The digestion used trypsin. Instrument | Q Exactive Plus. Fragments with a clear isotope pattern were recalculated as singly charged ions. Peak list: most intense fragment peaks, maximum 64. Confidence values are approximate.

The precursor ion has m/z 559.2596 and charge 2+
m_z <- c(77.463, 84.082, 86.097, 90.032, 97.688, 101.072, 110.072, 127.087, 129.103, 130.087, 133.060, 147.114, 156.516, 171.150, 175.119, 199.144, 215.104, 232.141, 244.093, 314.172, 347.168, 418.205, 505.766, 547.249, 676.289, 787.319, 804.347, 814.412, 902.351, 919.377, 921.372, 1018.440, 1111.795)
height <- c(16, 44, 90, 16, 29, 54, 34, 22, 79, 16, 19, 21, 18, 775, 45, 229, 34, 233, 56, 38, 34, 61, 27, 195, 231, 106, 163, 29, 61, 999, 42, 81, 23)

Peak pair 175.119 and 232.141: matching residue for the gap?
Taking the difference yields 57.022, in agreement with glycine (G), residue mass 57.021.

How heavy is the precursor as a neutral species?
In daltons, 1116.505, from (m/z − 1.00728) × 2.

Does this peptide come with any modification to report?
No.

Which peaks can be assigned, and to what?
mz,ion
101.07,Q immonium
171.15,a2
175.12,y1
199.14,b2
215.10,int(VD)
232.14,y2
244.09,int(DQ)
314.17,b3
347.17,y3
418.21,y4
547.25,y5
676.29,y6
787.32,y7-NH3
804.35,y7
902.35,y8-NH3
919.38,y8
1018.44,y9

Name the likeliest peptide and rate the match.
VVDQEEADGR 99%

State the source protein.
Oxygen-insensitive NAD(P)H nitroreductase (nfsB, Q01234), residues 98 to 107 (not unique: other genes encoding it, 9).

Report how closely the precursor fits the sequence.
The m/z should be 559.2596 in theory, so the error is -0.1 ppm.

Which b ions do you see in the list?
b2 and b3.

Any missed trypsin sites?
No.